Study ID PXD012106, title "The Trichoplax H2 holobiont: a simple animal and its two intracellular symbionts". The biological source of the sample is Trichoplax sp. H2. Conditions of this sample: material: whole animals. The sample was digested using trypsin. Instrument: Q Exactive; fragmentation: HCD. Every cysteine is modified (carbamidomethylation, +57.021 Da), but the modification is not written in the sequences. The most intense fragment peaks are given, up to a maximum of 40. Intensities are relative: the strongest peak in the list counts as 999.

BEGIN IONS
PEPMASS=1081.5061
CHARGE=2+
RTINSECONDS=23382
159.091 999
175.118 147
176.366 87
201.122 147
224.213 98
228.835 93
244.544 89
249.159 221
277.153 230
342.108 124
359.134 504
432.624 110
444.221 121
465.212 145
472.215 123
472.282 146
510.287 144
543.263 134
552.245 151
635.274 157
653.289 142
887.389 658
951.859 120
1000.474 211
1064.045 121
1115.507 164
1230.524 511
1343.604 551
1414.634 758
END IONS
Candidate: YLWGDIAIDDISFTSGCTK (0.99)
PTMs: only the fixed ones | Chemical formula: C97H144N22O32S | Calculated mass: 2161.0038 Da | Share of listed intensity explained: 79% | Backbone bonds with an ion: 11 of 18 | From protein: MAM domain-containing protein (TRIADDRAFT_64188, B3S5U0) | Protein positions: 1817-1835 | Measured neutral mass: 2160.998 Da
Peak identities:
* 159.091 = W immonium
* 201.122 = int. IS
* 249.159 = a2
* 277.153 = b2
* 359.134 = int. WGD
* 465.212 = y4
* 472.215 = int. LWGD
* 552.245 = y5
* 635.274 = b5
* 653.289 = y6
* 887.389 = y8
* 1000.474 = y9
* 1115.507 = y10
* 1230.524 = y11
* 1343.604 = y12
* 1414.634 = y13